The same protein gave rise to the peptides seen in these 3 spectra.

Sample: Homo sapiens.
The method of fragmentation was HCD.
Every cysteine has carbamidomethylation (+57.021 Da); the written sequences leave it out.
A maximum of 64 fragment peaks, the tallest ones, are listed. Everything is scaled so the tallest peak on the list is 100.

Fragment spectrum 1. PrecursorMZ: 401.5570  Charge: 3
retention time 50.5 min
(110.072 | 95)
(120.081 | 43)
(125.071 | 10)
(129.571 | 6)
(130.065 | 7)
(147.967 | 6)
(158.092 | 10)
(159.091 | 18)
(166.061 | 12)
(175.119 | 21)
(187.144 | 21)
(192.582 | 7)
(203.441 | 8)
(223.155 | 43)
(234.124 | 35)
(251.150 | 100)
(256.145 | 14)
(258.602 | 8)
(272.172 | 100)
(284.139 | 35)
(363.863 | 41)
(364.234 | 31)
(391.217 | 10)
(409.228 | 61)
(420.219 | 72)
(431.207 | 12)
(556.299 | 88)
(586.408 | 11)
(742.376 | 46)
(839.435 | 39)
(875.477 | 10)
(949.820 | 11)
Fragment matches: y1 = 175.119, y2 = 272.172, y3 = 409.228, y4 = 556.299, y5 = 742.376, y6 = 839.435, y6^2 = 420.219, y8^3 = 363.863, b2 = 251.150, b3 = 364.234, y1-NH3 = 158.092, y3-H2O = 391.217, a2 = 223.155, internal PW-CO = 256.145, internal PW = 284.139, internal PWF = 431.207, H immonium = 110.072, F immonium = 120.081, W immonium = 159.091
Best hit: LHLPWFHPR
Certainty: confident, 99%

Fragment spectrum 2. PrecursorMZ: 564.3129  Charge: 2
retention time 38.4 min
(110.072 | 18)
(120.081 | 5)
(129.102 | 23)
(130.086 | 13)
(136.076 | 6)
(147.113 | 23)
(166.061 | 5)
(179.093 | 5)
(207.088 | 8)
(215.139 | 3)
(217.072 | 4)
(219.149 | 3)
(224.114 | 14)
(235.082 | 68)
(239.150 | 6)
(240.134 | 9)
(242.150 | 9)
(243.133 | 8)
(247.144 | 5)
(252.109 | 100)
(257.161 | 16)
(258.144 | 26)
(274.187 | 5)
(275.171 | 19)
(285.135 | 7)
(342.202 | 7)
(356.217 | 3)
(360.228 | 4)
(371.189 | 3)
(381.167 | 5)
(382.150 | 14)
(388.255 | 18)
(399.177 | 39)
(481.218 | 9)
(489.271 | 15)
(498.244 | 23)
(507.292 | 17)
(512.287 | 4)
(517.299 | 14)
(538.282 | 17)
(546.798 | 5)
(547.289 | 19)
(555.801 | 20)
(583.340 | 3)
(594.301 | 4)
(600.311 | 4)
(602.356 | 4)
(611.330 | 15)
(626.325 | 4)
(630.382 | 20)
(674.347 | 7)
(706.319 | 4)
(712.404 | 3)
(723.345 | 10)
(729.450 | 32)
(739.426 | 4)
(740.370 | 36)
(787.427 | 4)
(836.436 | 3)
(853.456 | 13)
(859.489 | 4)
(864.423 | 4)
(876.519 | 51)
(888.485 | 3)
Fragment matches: y1 = 147.113, y2 = 275.171, y3 = 388.255, y4 = 517.299, y5 = 630.382, y6 = 729.450, y7 = 876.519, y8^2 = 507.292, b2 = 252.109, b3 = 399.177, b4 = 498.244, b5 = 611.330, b6 = 740.370, b7 = 853.456, y1-H2O = 129.102, y1-NH3 = 130.086, y2-H2O = 257.161, y2-NH3 = 258.144, y7-NH3 = 859.489, b2-NH3 = 235.082, b3-H2O = 381.167, b3-NH3 = 382.150, b4-NH3 = 481.218, b5-NH3 = 594.301, b6-NH3 = 723.345, b7-NH3 = 836.436, a2 = 224.114, prec-NH3^2 = 555.801, internal IE-CO = 215.139, internal FV-CO = 219.149, internal IQ = 242.150, internal IE = 243.133, internal FV = 247.144, internal HF = 285.135, internal VIE = 342.202, internal IEI = 356.217, internal FVI = 360.228, internal EIQ = 371.189, internal FVIE = 489.271, H immonium = 110.072, F immonium = 120.081
Best hit: NHFVIEIQK
Certainty: confident, 99%

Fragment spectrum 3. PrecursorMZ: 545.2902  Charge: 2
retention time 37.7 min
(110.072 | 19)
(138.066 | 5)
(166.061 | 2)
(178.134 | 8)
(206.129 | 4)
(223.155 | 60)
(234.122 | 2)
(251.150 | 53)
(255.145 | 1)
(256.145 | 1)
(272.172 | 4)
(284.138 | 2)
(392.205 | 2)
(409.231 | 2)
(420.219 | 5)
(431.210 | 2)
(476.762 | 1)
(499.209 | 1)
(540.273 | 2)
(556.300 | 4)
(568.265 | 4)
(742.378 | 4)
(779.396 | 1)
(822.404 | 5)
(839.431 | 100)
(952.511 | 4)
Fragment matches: y2 = 272.172, y3 = 409.231, y4 = 556.300, y5 = 742.378, y6 = 839.431, y6^2 = 420.219, y7 = 952.511, y7^2 = 476.762, b2 = 251.150, y2-NH3 = 255.145, y3-NH3 = 392.205, y6-NH3 = 822.404, a2 = 223.155, internal PW-CO = 256.145, internal PW = 284.138, internal PWF = 431.210, internal PWFH = 568.265, H immonium = 110.072
Best hit: HLPWFHPR
Certainty: confident, 99%

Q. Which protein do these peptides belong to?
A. CUB domain-containing protein 1 (CDCP1, Q9H5V8).

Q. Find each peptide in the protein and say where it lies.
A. NHFVIEIQK (87-95), LHLPWFHPR (196-204), HLPWFHPR (197-204).

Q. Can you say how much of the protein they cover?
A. 18 of 836 amino acid residues (2%).